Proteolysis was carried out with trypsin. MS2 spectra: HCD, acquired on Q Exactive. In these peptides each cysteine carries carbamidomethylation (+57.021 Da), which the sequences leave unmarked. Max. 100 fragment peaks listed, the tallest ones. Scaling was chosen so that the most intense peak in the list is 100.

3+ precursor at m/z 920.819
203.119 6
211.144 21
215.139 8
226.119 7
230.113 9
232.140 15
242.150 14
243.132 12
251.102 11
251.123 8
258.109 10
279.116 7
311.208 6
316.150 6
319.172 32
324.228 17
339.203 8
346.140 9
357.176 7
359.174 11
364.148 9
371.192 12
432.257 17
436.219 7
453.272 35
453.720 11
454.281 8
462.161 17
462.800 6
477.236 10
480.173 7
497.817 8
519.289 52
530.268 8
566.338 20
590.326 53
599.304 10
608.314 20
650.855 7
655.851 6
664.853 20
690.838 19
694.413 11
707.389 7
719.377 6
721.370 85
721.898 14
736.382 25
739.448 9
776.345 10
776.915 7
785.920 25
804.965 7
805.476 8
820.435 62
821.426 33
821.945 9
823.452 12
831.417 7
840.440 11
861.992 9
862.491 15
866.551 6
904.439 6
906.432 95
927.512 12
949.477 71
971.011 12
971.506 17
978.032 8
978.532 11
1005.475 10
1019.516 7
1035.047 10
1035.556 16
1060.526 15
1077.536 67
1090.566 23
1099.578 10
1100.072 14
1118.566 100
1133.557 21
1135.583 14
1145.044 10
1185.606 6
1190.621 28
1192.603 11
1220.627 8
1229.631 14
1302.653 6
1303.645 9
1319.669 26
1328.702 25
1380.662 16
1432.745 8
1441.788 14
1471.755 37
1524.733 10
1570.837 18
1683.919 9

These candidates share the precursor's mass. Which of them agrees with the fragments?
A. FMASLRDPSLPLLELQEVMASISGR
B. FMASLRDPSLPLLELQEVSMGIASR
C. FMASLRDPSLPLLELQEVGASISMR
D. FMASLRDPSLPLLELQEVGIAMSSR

FMASLRDPSLPLLELQEVMASISGR, labeled A. Compare the matched b and y ions: 24 for A, 19 for B, 19 for C and 19 for D.

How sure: confident, 99%
Identified fragments: 1118.566 b10+, 721.370 y7+, 949.477 y9+, 1077.536 y10+, 820.435 y8+, 590.326 y6+, 519.289 y5+, 453.272 int(PLLE), 319.172 y3+, 1190.621 y11+, 1319.669 y12+, 785.920 b14++, 1328.702 b12+, 1090.566 a10+, 211.144 int(LP), 664.853 b12++, 608.314 b11++, 1570.837 b14+, 324.228 int(LPL), 971.506 b17++ M+1, 432.257 y4+, 232.140 y2+, 1441.788 b13+, 242.150 int(LQ), 371.192 int(ELQ), 971.011 b17++, 243.132 int(LE), 694.413 int(PLLELQ), 258.109 int(QE), 1005.475 b9+, 599.304 b11-H2O++, 230.113 int(QE-CO), 1683.919 b15+, 821.945 y15++, 251.123 a2+, 215.139 int(LE-CO), 530.268 y10-H2O++, 1432.745 y13+, 279.116 b2+, 776.915 b14-H2O++, 357.176 int(QEV), 655.851 b12-H2O++